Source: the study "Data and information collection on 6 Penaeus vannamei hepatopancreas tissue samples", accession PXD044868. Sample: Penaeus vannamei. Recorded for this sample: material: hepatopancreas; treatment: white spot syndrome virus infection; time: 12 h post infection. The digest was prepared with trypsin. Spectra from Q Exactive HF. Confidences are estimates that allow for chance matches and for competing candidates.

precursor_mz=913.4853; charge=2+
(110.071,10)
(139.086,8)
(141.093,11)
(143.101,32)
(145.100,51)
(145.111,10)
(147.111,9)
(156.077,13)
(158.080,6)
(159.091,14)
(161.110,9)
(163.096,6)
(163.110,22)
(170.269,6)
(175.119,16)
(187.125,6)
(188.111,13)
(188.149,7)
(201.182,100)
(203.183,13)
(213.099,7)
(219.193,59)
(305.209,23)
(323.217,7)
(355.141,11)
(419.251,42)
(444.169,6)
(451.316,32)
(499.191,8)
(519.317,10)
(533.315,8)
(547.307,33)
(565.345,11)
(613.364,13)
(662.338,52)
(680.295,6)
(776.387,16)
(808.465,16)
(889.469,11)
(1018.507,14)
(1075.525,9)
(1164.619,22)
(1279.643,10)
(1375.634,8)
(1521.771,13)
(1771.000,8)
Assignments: 451.316 [y1], 808.465 [y4], 1164.619 [y7], 1279.643 [y8], 419.251 [b1], 547.307 [b2], 662.338 [b3], 776.387 [b4], 889.469 [b5], 1018.507 [b6], 1075.525 [b7], 1375.634 [b9], 519.317 [a2], 159.091 [imm. W], 305.209 [intact tag]
Putative IDs: {"[iTRAQ8plex]-NQN[Deamidated]NLEGWNK[iTRAQ8plex]": "firm"}
Mods: an iTRAQ 8-plex tag on the N-terminus, deamidation on N3 and an iTRAQ 8-plex tag on K10
Bond coverage: 8 of 9
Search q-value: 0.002
Neutral mass: 1824.956 Da